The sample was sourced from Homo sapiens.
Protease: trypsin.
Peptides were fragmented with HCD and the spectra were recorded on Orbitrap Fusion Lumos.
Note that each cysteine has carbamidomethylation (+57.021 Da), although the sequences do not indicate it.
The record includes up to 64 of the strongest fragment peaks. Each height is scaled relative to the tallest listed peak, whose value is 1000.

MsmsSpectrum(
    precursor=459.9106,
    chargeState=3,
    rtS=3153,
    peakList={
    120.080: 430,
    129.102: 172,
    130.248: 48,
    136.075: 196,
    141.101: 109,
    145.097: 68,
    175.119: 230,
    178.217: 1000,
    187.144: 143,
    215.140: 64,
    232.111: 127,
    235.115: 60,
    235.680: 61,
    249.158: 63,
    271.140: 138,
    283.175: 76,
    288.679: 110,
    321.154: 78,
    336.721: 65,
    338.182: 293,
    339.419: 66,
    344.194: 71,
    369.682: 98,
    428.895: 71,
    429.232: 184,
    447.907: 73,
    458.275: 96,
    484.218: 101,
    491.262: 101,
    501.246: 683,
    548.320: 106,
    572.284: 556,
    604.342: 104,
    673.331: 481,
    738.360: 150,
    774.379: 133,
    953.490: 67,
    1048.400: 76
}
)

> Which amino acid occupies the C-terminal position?
Arginine, symbol R.

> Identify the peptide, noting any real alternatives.
* FK(+114.04)TITTAYYR, probability 99%

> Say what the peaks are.
F immonium at 120.080, Y immonium at 136.075, y1 at 175.119, int. TI-CO at 187.144, int. TI at 215.140, y2-NH3 at 321.154, y2 at 338.182, b5-H2O 2+ at 344.194, y3-NH3 at 484.218, b3 at 491.262, y3 at 501.246, y4 at 572.284, b4 at 604.342, y5 at 673.331, y6 at 774.379

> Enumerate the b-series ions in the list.
b3 and b4.

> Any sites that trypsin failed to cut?
There are none.

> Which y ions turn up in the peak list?
y1, y2, y3, y4, y5 and y6.

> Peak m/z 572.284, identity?
Peak m/z 572.284 -> y4: the last 4 residues (AYYR), charge 1+.